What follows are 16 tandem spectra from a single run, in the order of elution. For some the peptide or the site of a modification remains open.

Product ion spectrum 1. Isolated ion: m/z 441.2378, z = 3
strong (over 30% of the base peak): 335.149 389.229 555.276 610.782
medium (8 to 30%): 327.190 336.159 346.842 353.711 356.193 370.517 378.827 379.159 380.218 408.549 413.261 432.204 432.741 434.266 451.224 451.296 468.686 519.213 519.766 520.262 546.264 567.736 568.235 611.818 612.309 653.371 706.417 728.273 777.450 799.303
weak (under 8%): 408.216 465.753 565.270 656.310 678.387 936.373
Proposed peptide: VIAHGPDRETAR [0.85]
Elemental formula: C55H92N20O18 | Bonds covered: 4 of 11 | Precursor neutral mass: 1320.692 Da
Identified fragments:
m/z 346.84: y9^3
m/z 370.52: y10^3
m/z 408.22: y11^3
m/z 408.55: y11^3 13C
m/z 451.22: y8^2
m/z 519.77: y9^2
m/z 546.26: y10-18^2
m/z 555.28: y10^2
m/z 611.82: y11^2

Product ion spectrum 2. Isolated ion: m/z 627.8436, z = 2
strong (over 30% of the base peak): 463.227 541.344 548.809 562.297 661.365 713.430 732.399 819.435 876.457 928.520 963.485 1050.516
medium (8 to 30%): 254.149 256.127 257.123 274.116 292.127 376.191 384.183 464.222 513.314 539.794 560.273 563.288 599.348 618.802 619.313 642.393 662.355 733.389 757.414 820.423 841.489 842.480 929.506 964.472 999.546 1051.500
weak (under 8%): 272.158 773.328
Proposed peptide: ASPASQATPVAVR [0.99]
Elemental formula: C53H91N17O18 | Bonds covered: 7 of 12 | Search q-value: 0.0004 | Precursor neutral mass: 1253.673 Da
Identified fragments:
m/z 256.13: b3
m/z 541.34: y5
m/z 548.81: y11^2
m/z 642.39: y6
m/z 713.43: y7
m/z 841.49: y8
m/z 928.52: y9
m/z 963.49: b11-18
m/z 964.47: b11-17

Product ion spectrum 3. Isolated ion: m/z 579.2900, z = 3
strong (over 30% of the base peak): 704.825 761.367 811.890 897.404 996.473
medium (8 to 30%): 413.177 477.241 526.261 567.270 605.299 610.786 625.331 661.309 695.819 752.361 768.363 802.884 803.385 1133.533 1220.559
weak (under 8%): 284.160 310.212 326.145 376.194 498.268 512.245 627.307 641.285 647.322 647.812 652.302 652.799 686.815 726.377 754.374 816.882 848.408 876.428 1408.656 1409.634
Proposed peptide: ITISTSHVEYQTSNR [0.99]
Elemental formula: C73H118N22O27 | Bonds covered: 12 of 14 | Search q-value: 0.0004 | Precursor neutral mass: 1734.848 Da
Identified fragments:
m/z 310.21: b3-18
m/z 326.15: int(TSH)
m/z 376.19: y3
m/z 413.18: int(STSH)
m/z 477.24: y4
m/z 567.27: y9^2
m/z 605.30: y5
m/z 610.79: y10^2
m/z 652.30: y11-18^2
m/z 652.80: y11-17^2
m/z 661.31: y11^2
m/z 695.82: y12-18^2
m/z 704.83: y12^2
m/z 752.36: y13-18^2
m/z 761.37: y13^2
m/z 768.36: y6
m/z 802.88: y14-18^2
m/z 803.39: y14-17^2
m/z 811.89: y14^2
m/z 897.40: y7
m/z 996.47: y8
m/z 1133.53: y9
m/z 1220.56: y10
m/z 1408.66: y12

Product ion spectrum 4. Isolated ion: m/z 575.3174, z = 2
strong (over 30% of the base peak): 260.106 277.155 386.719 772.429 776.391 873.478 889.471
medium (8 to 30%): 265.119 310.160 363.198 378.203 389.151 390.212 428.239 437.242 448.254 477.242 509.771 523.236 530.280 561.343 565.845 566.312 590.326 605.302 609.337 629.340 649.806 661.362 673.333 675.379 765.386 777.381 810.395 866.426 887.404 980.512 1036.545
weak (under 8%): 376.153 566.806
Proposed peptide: LYTPNLTATR [0.99]
Elemental formula: C51H84N14O16 | Bonds covered: 6 of 9 | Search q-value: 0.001 | Precursor neutral mass: 1148.620 Da
Identified fragments:
m/z 265.12: int(YT)
m/z 277.16: b2
m/z 378.20: b3
m/z 386.72: y7^2
m/z 428.24: y8-18^2
m/z 437.24: y8^2
m/z 448.25: y4
m/z 509.77: y9-18^2
m/z 561.34: y5
m/z 566.31: p-18^2
m/z 566.81: p-17^2
m/z 675.38: y6
m/z 772.43: y7
m/z 873.48: y8
m/z 1036.55: y9

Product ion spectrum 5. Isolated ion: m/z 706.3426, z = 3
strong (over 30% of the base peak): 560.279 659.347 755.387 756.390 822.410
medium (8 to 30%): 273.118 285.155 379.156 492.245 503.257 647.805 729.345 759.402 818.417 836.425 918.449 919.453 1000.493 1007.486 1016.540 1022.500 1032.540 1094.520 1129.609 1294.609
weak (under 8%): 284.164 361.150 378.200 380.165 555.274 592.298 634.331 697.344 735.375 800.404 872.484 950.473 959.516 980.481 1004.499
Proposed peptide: VYFQEPGFTPGAVEELWF at M+1 [0.60]
Precursor neutral mass: 2116.006 Da (M+1 peak)
Identified fragments:
m/z 822.41: y6
m/z 950.47: y8
m/z 1294.61: b12

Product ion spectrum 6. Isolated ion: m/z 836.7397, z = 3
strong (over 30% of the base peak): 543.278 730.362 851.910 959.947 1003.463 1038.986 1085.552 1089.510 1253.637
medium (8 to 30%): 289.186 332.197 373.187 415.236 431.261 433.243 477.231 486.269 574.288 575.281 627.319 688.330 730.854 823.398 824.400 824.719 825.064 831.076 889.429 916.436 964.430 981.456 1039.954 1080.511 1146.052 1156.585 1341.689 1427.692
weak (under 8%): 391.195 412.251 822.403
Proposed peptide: QFKM[Oxidation]EMGLVSSPAPVSEVGSGPEK at M+1 [0.45]; alternatively QFKMEM[Oxidation]GLVSSPAPVSEVGSGPEK at M+1 [0.45]
Precursor neutral mass: 2507.197 Da (M+1 peak)
Identified fragments under the best match:
m/z 543.28: y11^2
m/z 574.29: y6
m/z 575.28: b10-18^2
m/z 627.32: y13^2
m/z 889.43: y9
m/z 964.43: b8-17
m/z 981.46: b8
m/z 1080.51: b9
m/z 1085.55: y11
m/z 1156.59: y12
m/z 1253.64: y13
m/z 1427.69: y15

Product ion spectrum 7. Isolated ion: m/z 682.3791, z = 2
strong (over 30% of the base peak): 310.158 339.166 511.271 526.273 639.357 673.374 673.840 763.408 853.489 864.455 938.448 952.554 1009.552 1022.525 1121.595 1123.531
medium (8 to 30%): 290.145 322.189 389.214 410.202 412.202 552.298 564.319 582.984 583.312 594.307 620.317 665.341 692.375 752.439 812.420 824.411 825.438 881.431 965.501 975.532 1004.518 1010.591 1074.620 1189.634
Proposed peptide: K[Biotin]GVTLLHVDR [0.90]
Elemental formula: C60H102N18O16S | Bonds covered: 8 of 9 | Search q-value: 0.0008 | Protein match: exoribonuclease II (MXAN_0024, Q1DGB6) | Position in protein: 88-97 | Organism: Myxococcus xanthus | Precursor neutral mass: 1362.744 Da
Identified fragments:
m/z 290.15: y2
m/z 389.21: y3
m/z 412.20: b2
m/z 511.27: b3
m/z 526.27: y4
m/z 594.31: b4-18
m/z 639.36: y5
m/z 673.37: p-18^2
m/z 752.44: y6
m/z 853.49: y7
m/z 952.55: y8
m/z 975.53: b7
m/z 1074.62: b8
m/z 1189.63: b9

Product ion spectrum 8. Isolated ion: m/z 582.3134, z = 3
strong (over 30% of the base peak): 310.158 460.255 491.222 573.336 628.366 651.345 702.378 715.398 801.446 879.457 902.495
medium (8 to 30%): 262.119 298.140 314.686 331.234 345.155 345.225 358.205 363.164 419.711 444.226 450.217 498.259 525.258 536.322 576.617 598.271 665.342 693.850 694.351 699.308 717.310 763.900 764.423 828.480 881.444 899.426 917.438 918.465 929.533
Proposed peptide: SISSSK[Biotin]TLSPAELAK [0.40]
Precursor neutral mass: 1743.918 Da
Identified fragments:
m/z 298.14: int(PAE)
m/z 314.69: y6^2
m/z 331.23: y3
m/z 358.21: y7^2
m/z 450.22: b7-18^2
m/z 628.37: y6
m/z 715.40: y7
m/z 763.90: y13-18^2
m/z 828.48: y8
m/z 899.43: b7-18
m/z 917.44: b7
m/z 929.53: y9

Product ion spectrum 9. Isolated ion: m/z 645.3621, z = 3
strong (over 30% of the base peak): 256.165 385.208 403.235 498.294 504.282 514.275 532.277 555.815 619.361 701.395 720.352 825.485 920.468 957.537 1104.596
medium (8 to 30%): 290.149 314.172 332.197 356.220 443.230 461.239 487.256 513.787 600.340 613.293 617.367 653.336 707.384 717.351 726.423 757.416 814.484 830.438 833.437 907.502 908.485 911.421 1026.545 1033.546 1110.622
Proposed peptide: VRGAPPELSPVLDAEGLGR at M+1 [0.55]
Precursor neutral mass: 1933.064 Da (M+1 peak)
Identified fragments:
m/z 513.79: y10^2
m/z 600.34: b12-17^2
m/z 707.38: b7
m/z 717.35: y7
m/z 757.42: b15-18^2
m/z 830.44: y8
m/z 907.50: b9
m/z 908.49: y18-18^2
m/z 1026.55: y10

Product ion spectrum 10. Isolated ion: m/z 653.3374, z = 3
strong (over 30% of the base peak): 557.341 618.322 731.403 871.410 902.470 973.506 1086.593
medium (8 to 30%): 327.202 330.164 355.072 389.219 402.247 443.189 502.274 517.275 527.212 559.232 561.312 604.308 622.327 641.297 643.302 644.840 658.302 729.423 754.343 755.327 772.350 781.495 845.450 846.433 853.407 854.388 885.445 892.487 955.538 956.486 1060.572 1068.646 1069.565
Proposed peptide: DLTDNVNVLAGNLTDQVR at M+1 [0.99]
Elemental formula: C81H137N25O31 | Bonds covered: 12 of 17 | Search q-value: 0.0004 | Precursor neutral mass: 1956.990 Da (M+1 peak)
Identified fragments:
m/z 327.20: int(NVL)
m/z 330.16: b3
m/z 402.25: y3
m/z 443.19: int(DNVN)
m/z 517.28: y4
m/z 559.23: b5
m/z 618.32: y5
m/z 658.30: b6
m/z 731.40: y6
m/z 754.34: b7-18
m/z 755.33: b7-17
m/z 772.35: b7
m/z 845.45: y7
m/z 853.41: b8-18
m/z 854.39: b8-17
m/z 871.41: b8
m/z 885.45: y8-17
m/z 902.47: y8
m/z 956.49: y9-17
m/z 973.51: y9
m/z 1069.57: y10-17
m/z 1086.59: y10

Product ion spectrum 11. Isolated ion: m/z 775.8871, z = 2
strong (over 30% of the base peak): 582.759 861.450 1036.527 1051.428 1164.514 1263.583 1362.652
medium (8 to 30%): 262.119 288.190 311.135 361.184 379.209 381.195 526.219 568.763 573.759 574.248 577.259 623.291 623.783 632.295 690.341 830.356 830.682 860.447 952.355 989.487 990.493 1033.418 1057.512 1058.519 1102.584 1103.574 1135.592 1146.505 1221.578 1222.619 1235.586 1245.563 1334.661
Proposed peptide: EAQSVNEGDVLVVLG plus a sodium ion in place of a proton (+21.982 Da), site not determined [0.90]
Protein match: Acetyl-CoA carboxylase biotin carboxyl carrier protein subunit (BHS09_27985, Q1A7N3) | Position in protein: 56-70 | Organism: Myxococcus xanthus | Precursor neutral mass: 1549.760 Da
Identified fragments:
m/z 288.19: y3
m/z 311.14: b3-18
m/z 952.36: b9
m/z 1033.42: b10-18
m/z 1036.53: y10
m/z 1051.43: b10
m/z 1135.59: y11
m/z 1146.51: b11-18
m/z 1164.51: b11
m/z 1222.62: y12
m/z 1235.59: a12
m/z 1245.56: b12-18
m/z 1263.58: b12
m/z 1334.66: a13
m/z 1362.65: b13

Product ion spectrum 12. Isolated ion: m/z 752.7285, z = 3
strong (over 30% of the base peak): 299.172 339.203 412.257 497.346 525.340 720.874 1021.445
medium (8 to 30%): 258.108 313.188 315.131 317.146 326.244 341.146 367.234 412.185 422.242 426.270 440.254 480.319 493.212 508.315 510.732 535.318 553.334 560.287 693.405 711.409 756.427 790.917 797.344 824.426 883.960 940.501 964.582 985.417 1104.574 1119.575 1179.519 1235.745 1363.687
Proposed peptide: VAQLLPLQTLGTPDQASTAGSTS [0.90]
Elemental formula: C96H162N26O36 | Bonds covered: 6 of 22 | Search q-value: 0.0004 | Protein match: ATP synthase gamma chain (atpG, Q1CX34) | Position in protein: 186-208 | Organism: Myxococcus xanthus | Precursor neutral mass: 2255.164 Da
Identified fragments:
m/z 299.17: b3
m/z 313.19: int(AQL)
m/z 315.13: int(DQA)
m/z 317.15: int(STAG)
m/z 339.20: int(PLQ)
m/z 341.15: int(PDQ)
m/z 412.19: int(PDQA)
m/z 412.26: b4
m/z 426.27: int(AQLL)
m/z 440.25: int(PLQT)
m/z 497.35: a5
m/z 508.32: b5-17
m/z 525.34: b5
m/z 553.33: int(PLQTL)
m/z 964.58: b9
m/z 1021.45: y11
m/z 1179.52: y13
m/z 1235.75: b12

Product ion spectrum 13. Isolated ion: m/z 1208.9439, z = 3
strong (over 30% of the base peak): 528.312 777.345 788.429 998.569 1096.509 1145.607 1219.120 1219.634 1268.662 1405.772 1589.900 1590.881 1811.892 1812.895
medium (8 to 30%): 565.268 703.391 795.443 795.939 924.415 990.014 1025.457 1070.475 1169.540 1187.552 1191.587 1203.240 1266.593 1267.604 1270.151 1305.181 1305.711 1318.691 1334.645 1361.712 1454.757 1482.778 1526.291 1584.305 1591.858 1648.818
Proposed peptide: GISAEDSGGQSVVFPDVC[Carbamidomethyl]KTPSPGGPVPLPYPNLGK at M+1 [0.90]
Elemental formula: C161H251N41O52S | Bonds covered: 12 of 35 | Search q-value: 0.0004 | Protein match: Uncharacterized protein (MXAN_2100, Q1DAJ5) | Position in protein: 12-47 | Organism: Myxococcus xanthus | Precursor neutral mass: 3623.810 Da (M+1 peak)
Identified fragments:
m/z 528.31: y5
m/z 703.39: y14^2
m/z 788.43: y7
m/z 795.44: y16^2
m/z 795.94: y16^2 13C
m/z 990.01: y19^2
m/z 998.57: y9
m/z 1070.48: b12-18
m/z 1145.61: y22^2
m/z 1169.54: b13-18
m/z 1187.55: b13
m/z 1219.12: y23^2
m/z 1268.66: y24^2
m/z 1334.65: b14
m/z 1361.71: y26^2
m/z 1405.77: y14
m/z 1482.78: y29^2
m/z 1526.29: y30^2
m/z 1589.90: y16

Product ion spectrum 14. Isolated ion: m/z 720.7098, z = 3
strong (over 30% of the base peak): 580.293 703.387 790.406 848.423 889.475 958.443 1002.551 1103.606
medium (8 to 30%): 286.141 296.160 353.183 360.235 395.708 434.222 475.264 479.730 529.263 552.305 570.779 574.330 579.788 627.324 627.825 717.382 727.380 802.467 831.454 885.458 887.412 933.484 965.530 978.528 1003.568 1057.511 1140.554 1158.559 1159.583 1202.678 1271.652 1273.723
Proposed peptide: not identified
Precursor neutral mass: 2159.108 Da

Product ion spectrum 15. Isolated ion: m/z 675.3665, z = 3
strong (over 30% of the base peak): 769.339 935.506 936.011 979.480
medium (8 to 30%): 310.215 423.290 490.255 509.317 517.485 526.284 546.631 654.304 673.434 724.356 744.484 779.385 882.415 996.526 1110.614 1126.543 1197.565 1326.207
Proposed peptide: GPPVLLLHAFPLN[Deamidated]GSTFDK [0.90]
Elemental formula: C96H146N22O26 | Bonds covered: 8 of 18 | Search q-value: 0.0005 | Precursor neutral mass: 2023.078 Da
Identified fragments:
m/z 654.30: y6
m/z 673.43: int(PVLLLH)
m/z 724.36: y13^2
m/z 769.34: y7
m/z 882.42: y8
m/z 935.51: y17^2
m/z 936.01: y17^2 13C
m/z 979.48: y9
m/z 1126.54: y10
m/z 1197.57: y11

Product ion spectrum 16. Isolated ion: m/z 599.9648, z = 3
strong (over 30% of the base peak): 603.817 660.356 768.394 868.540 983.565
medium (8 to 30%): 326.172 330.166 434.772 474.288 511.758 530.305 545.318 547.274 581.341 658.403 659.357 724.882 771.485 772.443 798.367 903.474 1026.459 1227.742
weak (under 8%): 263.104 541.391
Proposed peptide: unassigned
Precursor neutral mass: 1796.873 Da

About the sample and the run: Organism: Myxococcus xanthus. The study asks how the diguanylate cyclase DmxA is recruited to the cell division site in Myxococcus xanthus and how its cytokinesis-timed c-di-GMP burst yields phenotypically similar daughter cells. Proximity labelling with miniTurbo-tagged baits (DmxA, FtsK) versus an sfGFP-miniTurbo control was used in cephalexin-treated cells to find divisome partners. The sample: material: cells; treatment: biotin 100 µM and cephalexin 35 µg/ml; time: 4 h; medium: 1% CTT liquid medium; extract: streptavidin enrichment of biotinylated proteins, on-bead tryptic digest. Proteolytic enzyme: trypsin. Fragment spectra were generated by HCD and measured on Orbitrap Exploris 480.